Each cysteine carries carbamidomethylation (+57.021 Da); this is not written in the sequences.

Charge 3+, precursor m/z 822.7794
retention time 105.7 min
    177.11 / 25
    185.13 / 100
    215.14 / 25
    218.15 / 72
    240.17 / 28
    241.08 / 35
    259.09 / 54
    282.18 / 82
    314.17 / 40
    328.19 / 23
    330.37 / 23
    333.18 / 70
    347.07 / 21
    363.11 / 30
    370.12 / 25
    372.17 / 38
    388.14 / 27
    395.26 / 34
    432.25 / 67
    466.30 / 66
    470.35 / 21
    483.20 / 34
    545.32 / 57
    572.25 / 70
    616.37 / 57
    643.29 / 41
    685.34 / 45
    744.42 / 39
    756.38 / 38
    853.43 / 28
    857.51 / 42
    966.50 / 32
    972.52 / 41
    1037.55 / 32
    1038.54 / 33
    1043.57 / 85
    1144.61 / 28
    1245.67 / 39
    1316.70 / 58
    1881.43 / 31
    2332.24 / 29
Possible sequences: {"ALEEEIAPALLATTADLQALVDAK": "99%"}
Mods: none
Matched intensity: 79%
Bond coverage: 19 of 23
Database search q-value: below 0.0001
Order not fixed by the main ion series: A1-L2, A9-L10, A23-K24
Fragment assignments:
218.15  y2
333.18  y3
432.25  y4
545.32  y5
616.37  y6
744.42  y7
857.51  y8
972.52  y9
1043.57  y10
1144.61  y11
1245.67  y12
1316.70  y13
185.13  b2
314.17  b3
572.25  b5
685.34  b6
756.38  b7
853.43  b8
1037.55  b10
241.08  internal EE-H2O
259.09  internal EE
282.18  internal IAP
328.19  internal LVD
370.12  internal EEE-H2O
372.17  internal LEE
388.14  internal EEE
395.26  internal PALL
466.30  internal PALLA

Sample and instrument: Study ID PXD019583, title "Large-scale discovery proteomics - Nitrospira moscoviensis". The sample derives from Nitrospira moscoviensis. Digestion: trypsin. Spectra were acquired on Q Exactive.